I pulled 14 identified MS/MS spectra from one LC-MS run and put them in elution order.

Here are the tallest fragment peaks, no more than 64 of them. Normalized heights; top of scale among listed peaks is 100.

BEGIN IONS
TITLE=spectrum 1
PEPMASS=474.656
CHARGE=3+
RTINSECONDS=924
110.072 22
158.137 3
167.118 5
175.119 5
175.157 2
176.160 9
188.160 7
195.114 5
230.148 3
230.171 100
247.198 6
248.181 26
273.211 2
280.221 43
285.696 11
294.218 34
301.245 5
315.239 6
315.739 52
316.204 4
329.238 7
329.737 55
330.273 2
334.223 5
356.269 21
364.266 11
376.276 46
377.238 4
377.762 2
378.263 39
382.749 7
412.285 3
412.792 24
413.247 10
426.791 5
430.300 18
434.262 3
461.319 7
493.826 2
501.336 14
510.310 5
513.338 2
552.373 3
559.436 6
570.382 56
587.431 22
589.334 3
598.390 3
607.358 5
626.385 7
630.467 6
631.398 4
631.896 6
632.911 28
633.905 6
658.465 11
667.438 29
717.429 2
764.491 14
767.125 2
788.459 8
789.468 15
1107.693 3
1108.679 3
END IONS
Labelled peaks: 230.171 -> cleaved tag, 285.696 -> y3 2+, 294.218 -> b1 2+, 329.737 -> b2 2+, 334.223 -> y4 2+, 376.276 -> y1, 378.263 -> b3 2+, 382.749 -> y5 2+, 426.791 -> b4 2+, 552.373 -> y3-H2O, 559.436 -> a1, 570.382 -> y3, 587.431 -> b1, 630.467 -> a2, 658.465 -> b2, 667.438 -> y4, 764.491 -> y5
Peptide call: [TMT6plex]-K[TMT6plex]APPPPK[TMT6plex]
ID confidence: 98%
Explained intensity: 51% | Stretches of unproven order: none

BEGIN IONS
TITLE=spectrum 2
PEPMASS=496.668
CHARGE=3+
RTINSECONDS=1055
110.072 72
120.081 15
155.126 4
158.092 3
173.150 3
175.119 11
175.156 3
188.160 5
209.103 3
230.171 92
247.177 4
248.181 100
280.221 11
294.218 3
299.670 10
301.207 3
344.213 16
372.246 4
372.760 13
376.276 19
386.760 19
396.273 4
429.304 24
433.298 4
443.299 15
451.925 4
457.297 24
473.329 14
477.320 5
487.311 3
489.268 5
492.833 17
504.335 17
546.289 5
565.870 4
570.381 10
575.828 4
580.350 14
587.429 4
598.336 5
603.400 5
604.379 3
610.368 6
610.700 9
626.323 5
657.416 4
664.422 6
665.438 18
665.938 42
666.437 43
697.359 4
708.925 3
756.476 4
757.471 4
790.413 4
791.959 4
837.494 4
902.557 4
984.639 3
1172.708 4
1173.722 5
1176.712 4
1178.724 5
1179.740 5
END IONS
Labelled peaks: 230.171 -> cleaved tag, 294.218 -> b1 2+, 376.276 -> y1, 386.760 -> b3 2+, 443.299 -> b4 2+, 487.311 -> y2-NH3, 492.833 -> b5 2+, 504.335 -> y2, 587.429 -> b1, 603.400 -> y3
Peptide call: [TMT6plex]-K[TMT6plex]GQLVQK[TMT6plex]
ID confidence: 90%
Explained intensity: 24% | Stretches of unproven order: G2-Q3

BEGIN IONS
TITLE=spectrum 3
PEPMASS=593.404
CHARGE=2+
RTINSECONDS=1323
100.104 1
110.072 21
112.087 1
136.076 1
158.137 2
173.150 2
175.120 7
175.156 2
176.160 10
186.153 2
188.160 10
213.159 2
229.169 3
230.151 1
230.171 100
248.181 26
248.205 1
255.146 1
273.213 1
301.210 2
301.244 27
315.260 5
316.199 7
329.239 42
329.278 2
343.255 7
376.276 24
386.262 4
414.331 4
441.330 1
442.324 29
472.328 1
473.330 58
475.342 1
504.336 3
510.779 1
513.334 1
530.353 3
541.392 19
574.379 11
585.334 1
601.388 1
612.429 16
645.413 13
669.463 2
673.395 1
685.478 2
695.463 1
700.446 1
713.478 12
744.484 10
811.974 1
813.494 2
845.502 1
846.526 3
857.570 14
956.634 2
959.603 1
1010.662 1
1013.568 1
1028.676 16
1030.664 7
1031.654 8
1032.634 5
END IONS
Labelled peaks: 213.159 -> internal-IV, 230.171 -> cleaved tag, 301.244 -> a1, 329.239 -> b1, 376.276 -> y1, 414.331 -> a2, 442.324 -> b2, 473.330 -> y2, 541.392 -> b3, 574.379 -> y3, 612.429 -> b4, 645.413 -> y4, 685.478 -> a5, 695.463 -> b5-H2O, 713.478 -> b5, 744.484 -> y5, 857.570 -> y6
Peptide call: [TMT6plex]-VIVATPK[TMT6plex]
ID confidence: 99%
Explained intensity: 67% | Stretches of unproven order: none

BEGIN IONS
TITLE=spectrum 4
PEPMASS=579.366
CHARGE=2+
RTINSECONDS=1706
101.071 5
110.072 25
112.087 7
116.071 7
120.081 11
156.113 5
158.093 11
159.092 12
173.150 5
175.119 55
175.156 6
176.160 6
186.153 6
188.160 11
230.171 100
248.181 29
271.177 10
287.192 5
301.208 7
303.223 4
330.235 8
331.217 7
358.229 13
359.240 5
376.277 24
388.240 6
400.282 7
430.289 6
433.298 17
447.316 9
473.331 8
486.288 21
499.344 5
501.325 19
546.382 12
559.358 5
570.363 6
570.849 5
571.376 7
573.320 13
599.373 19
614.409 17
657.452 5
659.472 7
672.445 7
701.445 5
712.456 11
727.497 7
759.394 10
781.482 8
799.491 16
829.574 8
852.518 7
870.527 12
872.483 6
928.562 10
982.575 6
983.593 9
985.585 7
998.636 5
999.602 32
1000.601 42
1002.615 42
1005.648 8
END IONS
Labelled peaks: 101.071 -> imm. Q, 112.087 -> imm. R-NH3, 158.093 -> y1-NH3, 175.119 -> y1, 230.171 -> cleaved tag, 271.177 -> y2-NH3, 330.235 -> a1, 358.229 -> b1, 359.240 -> y3, 486.288 -> b2, 559.358 -> y5, 570.363 -> precursor-H2O 2+, 570.849 -> precursor-NH3 2+, 571.376 -> a3, 599.373 -> b3, 672.445 -> y6, 712.456 -> b4, 781.482 -> b5-H2O, 799.491 -> b5, 852.518 -> b6-H2O, 870.527 -> b6
Peptide call: [TMT6plex]-QQLLSAIR
ID confidence: 99%
Explained intensity: 40% | Stretches of unproven order: none

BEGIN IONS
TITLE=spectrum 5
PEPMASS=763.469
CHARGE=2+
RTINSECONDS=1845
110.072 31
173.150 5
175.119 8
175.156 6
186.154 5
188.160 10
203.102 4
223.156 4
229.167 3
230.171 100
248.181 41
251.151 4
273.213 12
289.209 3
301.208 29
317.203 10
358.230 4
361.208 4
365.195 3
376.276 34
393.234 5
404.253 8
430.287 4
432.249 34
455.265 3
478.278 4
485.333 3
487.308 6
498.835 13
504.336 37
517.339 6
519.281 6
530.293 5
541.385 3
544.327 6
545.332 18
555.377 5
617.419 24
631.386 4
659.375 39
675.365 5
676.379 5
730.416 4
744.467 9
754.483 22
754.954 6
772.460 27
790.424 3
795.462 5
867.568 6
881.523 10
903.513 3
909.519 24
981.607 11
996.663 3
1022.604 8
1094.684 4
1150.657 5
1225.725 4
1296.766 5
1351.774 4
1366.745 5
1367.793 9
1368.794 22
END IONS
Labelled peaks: 110.072 -> imm. H, 223.156 -> internal-LH-CO, 230.171 -> cleaved tag, 251.151 -> internal-LH, 273.213 -> a1, 301.208 -> b1, 365.195 -> internal-NLH, 376.276 -> y1, 404.253 -> a2, 432.249 -> b2, 455.265 -> b6 2+, 478.278 -> internal-INLH, 487.308 -> y2-NH3, 504.336 -> y2, 517.339 -> a3, 545.332 -> b3, 617.419 -> y3, 631.386 -> a4, 659.375 -> b4, 744.467 -> a5, 754.483 -> y4, 754.954 -> precursor-NH3 2+, 772.460 -> b5, 867.568 -> y5, 881.523 -> a6, 909.519 -> b6, 981.607 -> y6, 1022.604 -> b7, 1094.684 -> y7, 1150.657 -> b8, 1225.725 -> y8
Peptide call: [TMT6plex]-AMINLHIQK[TMT6plex]
ID confidence: 99%
Explained intensity: 70% | Stretches of unproven order: none

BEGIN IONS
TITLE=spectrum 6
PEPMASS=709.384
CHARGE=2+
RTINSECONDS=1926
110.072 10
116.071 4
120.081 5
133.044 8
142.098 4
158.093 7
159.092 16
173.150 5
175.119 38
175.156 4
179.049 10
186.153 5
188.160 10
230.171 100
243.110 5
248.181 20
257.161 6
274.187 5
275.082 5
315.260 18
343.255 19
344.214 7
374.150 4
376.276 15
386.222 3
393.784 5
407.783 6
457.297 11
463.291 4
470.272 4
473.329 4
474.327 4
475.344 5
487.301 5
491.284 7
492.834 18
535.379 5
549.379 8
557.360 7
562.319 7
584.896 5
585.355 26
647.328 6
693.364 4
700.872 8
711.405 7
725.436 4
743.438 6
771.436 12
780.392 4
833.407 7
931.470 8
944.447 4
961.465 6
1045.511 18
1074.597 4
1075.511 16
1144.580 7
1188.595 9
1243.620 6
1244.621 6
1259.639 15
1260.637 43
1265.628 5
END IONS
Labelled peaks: 133.044 -> imm. C(cam), 158.093 -> y1-NH3, 159.092 -> imm. W, 175.119 -> y1, 230.171 -> cleaved tag, 257.161 -> y2-NH3, 274.187 -> y2, 315.260 -> a1, 343.255 -> b1, 374.150 -> internal-C[Carbamidomethyl]NV, 457.297 -> b2, 470.272 -> y4-NH3, 487.301 -> y4, 557.360 -> a3, 585.355 -> b3, 647.328 -> y5, 700.872 -> precursor-NH3 2+, 743.438 -> a4, 771.436 -> b4, 833.407 -> y6, 931.470 -> b5, 944.447 -> y7-NH3, 961.465 -> y7, 1045.511 -> b6, 1075.511 -> y8, 1144.580 -> b7
Peptide call: [TMT6plex]-LNQWC[Carbamidomethyl]NVVR
ID confidence: 99%
Explained intensity: 56% | Stretches of unproven order: none

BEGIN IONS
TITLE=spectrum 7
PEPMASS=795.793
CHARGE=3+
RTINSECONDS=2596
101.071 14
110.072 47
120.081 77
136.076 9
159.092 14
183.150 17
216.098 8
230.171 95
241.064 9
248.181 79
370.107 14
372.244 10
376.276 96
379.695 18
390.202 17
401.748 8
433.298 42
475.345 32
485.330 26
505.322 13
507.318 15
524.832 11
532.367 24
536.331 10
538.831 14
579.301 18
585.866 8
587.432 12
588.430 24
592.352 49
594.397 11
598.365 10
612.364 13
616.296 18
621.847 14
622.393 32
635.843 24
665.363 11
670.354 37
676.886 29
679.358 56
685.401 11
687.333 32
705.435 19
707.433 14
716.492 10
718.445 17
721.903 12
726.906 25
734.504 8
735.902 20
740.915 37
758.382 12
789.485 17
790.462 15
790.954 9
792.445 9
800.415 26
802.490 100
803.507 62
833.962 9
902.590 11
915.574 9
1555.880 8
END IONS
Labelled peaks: 101.071 -> imm. Q, 230.171 -> cleaved tag, 376.276 -> y1, 379.695 -> b4 2+, 390.202 -> b1, 401.748 -> y5 2+, 505.322 -> y2, 579.301 -> b8 2+, 592.352 -> y3, 635.843 -> b9 2+, 670.354 -> b10-H2O 2+, 679.358 -> b10 2+, 705.435 -> y4, 735.902 -> b11 2+, 758.382 -> b4, 792.445 -> b12 2+, 802.490 -> y5, 915.574 -> y6
Peptide call: [TMT6plex]-C[Carbamidomethyl]RPDQLTGLSLLPLSEK[TMT6plex]
ID confidence: 99%
Explained intensity: 39% | Stretches of unproven order: R2-D4, Q5-G8

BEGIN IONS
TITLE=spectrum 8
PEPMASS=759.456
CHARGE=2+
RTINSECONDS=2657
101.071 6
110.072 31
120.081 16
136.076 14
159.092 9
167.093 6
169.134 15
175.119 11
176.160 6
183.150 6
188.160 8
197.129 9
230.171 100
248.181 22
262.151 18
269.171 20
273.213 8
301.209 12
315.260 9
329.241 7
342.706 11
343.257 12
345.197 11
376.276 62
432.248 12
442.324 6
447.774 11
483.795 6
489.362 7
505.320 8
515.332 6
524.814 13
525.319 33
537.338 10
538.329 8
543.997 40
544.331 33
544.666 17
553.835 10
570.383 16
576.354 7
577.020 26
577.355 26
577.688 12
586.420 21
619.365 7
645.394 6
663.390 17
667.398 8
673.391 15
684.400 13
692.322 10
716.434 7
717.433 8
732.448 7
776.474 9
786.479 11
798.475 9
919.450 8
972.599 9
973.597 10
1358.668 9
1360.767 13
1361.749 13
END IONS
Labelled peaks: 101.071 -> imm. Q, 230.171 -> cleaved tag, 273.213 -> a1, 301.209 -> b1, 376.276 -> y1, 432.248 -> b2, 619.365 -> y3, 673.391 -> b4, 732.448 -> y4, 786.479 -> b5, 973.597 -> y6
Peptide call: [TMT6plex]-AMLQLLQDK[TMT6plex]
ID confidence: 90%
Explained intensity: 27% | Stretches of unproven order: Q7-D8

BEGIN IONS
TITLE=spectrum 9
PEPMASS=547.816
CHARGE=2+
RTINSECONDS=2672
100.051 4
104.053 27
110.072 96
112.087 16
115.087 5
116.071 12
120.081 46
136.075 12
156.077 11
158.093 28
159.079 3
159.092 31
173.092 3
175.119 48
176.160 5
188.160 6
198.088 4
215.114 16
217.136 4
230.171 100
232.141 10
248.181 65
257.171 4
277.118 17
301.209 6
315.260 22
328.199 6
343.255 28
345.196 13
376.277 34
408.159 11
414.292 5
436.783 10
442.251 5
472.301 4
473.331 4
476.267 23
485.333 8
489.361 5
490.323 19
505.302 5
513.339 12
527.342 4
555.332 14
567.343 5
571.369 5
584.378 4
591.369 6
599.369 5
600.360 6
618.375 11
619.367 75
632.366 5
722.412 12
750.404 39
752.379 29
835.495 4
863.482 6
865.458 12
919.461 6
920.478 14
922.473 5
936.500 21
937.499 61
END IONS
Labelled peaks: 104.053 -> imm. M, 112.087 -> imm. R-NH3, 120.081 -> imm. F, 158.093 -> y1-NH3, 175.119 -> y1, 215.114 -> y2-NH3, 230.171 -> cleaved tag, 232.141 -> y2, 315.260 -> a1, 328.199 -> y3-NH3, 343.255 -> b1, 408.159 -> internal-FEM, 476.267 -> y4, 490.323 -> b2, 591.369 -> a3, 619.367 -> b3, 722.412 -> a4, 750.404 -> b4, 752.379 -> y6, 835.495 -> a5, 863.482 -> b5
Peptide call: [TMT6plex]-LFEMLGR
ID confidence: 99%
Explained intensity: 50% | Stretches of unproven order: none

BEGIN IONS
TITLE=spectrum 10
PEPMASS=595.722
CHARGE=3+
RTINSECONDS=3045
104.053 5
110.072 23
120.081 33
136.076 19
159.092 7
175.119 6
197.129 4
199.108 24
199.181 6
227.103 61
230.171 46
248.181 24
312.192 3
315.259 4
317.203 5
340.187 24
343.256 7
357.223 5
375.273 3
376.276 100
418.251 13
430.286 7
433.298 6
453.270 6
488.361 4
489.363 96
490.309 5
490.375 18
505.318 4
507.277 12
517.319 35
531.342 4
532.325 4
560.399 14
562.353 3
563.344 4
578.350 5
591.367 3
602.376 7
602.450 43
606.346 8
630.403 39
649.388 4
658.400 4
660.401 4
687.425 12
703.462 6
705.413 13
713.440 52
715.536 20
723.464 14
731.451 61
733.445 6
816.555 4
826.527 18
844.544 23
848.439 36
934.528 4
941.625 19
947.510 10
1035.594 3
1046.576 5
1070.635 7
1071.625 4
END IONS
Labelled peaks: 199.108 -> internal-PE-CO, 227.103 -> internal-PE, 230.171 -> cleaved tag, 312.192 -> internal-TIP, 317.203 -> b1, 340.187 -> internal-IPE, 376.276 -> y1, 418.251 -> b2, 453.270 -> internal-IPEI, 489.363 -> y2, 517.319 -> b3, 602.450 -> y3, 630.403 -> b4, 713.440 -> b5-H2O, 715.536 -> y4, 731.451 -> b5, 826.527 -> b6-H2O, 844.544 -> b6, 941.625 -> y6, 1070.635 -> b8
Peptide call: [TMT6plex]-STVLTIPEIIIK[TMT6plex]
ID confidence: 99%
Explained intensity: 64% | Stretches of unproven order: P7-E8

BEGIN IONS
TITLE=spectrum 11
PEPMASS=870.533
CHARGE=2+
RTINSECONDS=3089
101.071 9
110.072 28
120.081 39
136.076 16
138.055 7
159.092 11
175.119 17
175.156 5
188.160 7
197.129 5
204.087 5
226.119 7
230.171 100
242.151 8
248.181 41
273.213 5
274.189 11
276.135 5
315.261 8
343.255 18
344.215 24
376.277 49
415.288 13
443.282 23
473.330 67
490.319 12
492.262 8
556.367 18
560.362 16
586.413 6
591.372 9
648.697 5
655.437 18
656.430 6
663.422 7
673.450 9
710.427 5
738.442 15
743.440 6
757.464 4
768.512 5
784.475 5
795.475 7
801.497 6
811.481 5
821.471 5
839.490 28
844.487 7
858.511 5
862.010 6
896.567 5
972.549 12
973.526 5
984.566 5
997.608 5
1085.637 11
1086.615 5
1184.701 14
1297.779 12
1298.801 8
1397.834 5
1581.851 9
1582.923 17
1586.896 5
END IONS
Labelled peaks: 101.071 -> imm. Q, 175.119 -> y1, 230.171 -> cleaved tag, 274.189 -> y2, 344.215 -> b1, 415.288 -> a2, 443.282 -> b2, 556.367 -> b3, 655.437 -> b4, 743.440 -> y6, 768.512 -> b5, 844.487 -> y7, 862.010 -> precursor-NH3 2+, 896.567 -> b6, 972.549 -> y8, 997.608 -> b7, 1085.637 -> y9, 1184.701 -> y10, 1297.779 -> y11
Peptide call: [TMT6plex]-NVIVLQTVLQEVR
ID confidence: 99%
Explained intensity: 37% | Stretches of unproven order: V8-E11

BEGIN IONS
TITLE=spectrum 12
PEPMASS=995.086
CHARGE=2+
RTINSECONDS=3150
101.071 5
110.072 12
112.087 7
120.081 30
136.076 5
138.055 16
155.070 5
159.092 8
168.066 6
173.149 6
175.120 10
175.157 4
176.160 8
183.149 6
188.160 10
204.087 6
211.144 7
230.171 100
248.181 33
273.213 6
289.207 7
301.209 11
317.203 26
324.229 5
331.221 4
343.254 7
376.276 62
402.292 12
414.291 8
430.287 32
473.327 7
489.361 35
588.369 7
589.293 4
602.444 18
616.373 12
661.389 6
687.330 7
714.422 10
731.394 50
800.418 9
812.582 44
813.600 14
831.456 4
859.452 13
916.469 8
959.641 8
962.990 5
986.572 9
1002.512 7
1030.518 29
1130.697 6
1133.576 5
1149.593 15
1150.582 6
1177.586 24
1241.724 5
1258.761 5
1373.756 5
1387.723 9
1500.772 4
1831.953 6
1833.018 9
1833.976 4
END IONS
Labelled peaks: 101.071 -> imm. Q, 120.081 -> imm. F, 159.092 -> imm. W, 183.149 -> internal-PL-CO, 211.144 -> internal-PL, 230.171 -> cleaved tag, 289.207 -> a1, 317.203 -> b1, 324.229 -> internal-PLI, 376.276 -> y1, 402.292 -> a2, 430.287 -> b2, 489.361 -> y2, 588.369 -> a3, 602.444 -> y3, 616.373 -> b3, 731.394 -> b4, 812.582 -> y5, 831.456 -> a5, 859.452 -> b5, 916.469 -> b6, 986.572 -> precursor-NH3 2+, 1030.518 -> b7, 1149.593 -> a8, 1177.586 -> b8, 1387.723 -> b10
Peptide call: [TMT6plex]-SLWDQGNFPLIIK[TMT6plex]
ID confidence: 99%
Explained intensity: 66% | Stretches of unproven order: P9-L10

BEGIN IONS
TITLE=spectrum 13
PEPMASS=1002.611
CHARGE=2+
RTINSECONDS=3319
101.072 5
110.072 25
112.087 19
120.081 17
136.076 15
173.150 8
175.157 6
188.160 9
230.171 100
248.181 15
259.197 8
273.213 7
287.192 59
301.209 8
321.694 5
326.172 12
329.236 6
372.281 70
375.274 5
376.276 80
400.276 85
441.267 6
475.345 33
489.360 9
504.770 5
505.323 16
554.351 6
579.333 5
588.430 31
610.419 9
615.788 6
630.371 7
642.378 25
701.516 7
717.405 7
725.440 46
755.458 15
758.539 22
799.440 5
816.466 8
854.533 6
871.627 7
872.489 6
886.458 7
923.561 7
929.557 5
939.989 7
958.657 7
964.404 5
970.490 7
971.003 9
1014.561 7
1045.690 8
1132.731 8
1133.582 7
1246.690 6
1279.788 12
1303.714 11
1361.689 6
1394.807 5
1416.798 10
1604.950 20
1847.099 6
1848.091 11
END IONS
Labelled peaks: 120.081 -> imm. F, 230.171 -> cleaved tag, 259.197 -> a1, 287.192 -> b1, 326.172 -> internal-PLD, 372.281 -> a2, 376.276 -> y1, 400.276 -> b2, 475.345 -> y2, 588.430 -> y3, 610.419 -> b4, 701.516 -> y4, 725.440 -> b5, 758.539 -> y5, 871.627 -> y6, 958.657 -> y7, 1045.690 -> y8, 1246.690 -> b10, 1279.788 -> y10, 1303.714 -> b11, 1394.807 -> y11, 1416.798 -> b12, 1604.950 -> y13
Peptide call: [TMT6plex]-GIPLDFSSSLGIIVK[TMT6plex]
ID confidence: 99%
Explained intensity: 65% | Stretches of unproven order: P3-L4, F6-S7

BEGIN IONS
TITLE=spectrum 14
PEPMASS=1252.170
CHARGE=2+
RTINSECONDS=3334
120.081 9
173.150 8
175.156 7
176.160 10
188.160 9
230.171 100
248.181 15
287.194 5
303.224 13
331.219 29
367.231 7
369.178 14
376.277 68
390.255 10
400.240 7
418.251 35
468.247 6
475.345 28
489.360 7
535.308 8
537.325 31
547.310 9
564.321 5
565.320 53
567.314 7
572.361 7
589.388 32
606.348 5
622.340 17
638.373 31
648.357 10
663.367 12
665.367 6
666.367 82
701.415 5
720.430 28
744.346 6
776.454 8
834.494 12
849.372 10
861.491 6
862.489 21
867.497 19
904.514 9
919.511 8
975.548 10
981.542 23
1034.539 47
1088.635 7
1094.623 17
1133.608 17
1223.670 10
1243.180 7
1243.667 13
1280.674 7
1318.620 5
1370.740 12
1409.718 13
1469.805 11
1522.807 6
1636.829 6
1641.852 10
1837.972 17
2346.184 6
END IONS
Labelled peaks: 120.081 -> imm. F, 230.171 -> cleaved tag, 303.224 -> a1, 331.219 -> b1, 369.178 -> internal-PVGD, 376.277 -> y1, 390.255 -> a2, 400.240 -> b2-H2O, 418.251 -> b2, 468.247 -> internal-PVGDV, 475.345 -> y2, 537.325 -> a3, 547.310 -> b3-H2O, 565.320 -> b3, 572.361 -> y3-NH3, 589.388 -> y3, 638.373 -> a4, 648.357 -> b4-H2O, 666.367 -> b4, 720.430 -> y4, 834.494 -> a6, 862.489 -> b6, 867.497 -> y5, 919.511 -> b7, 981.542 -> y6, 1034.539 -> b8, 1094.623 -> y7, 1133.608 -> b9, 1223.670 -> y8, 1243.667 -> precursor-NH3 2+, 1280.674 -> b10, 1370.740 -> y9, 1409.718 -> b11, 1469.805 -> y10, 1522.807 -> b12, 1641.852 -> y12, 1837.972 -> y14
Peptide call: [TMT6plex]-TSFTPVGDVFELNFMNVK[TMT6plex]
ID confidence: 99%
Explained intensity: 80% | Stretches of unproven order: P5-V6

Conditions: The sample material stems from Homo sapiens. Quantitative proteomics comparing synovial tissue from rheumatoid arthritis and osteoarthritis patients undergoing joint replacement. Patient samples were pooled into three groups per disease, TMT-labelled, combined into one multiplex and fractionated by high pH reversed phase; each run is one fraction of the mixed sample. Experimental condition: run type: fraction series; material: synovial tissue; mixed groups: rheumatoid arthritis pools and osteoarthritis pools; extract: high pH reversed-phase peptide fraction. Proteins were digested with trypsin. Measured on Q Exactive (HCD).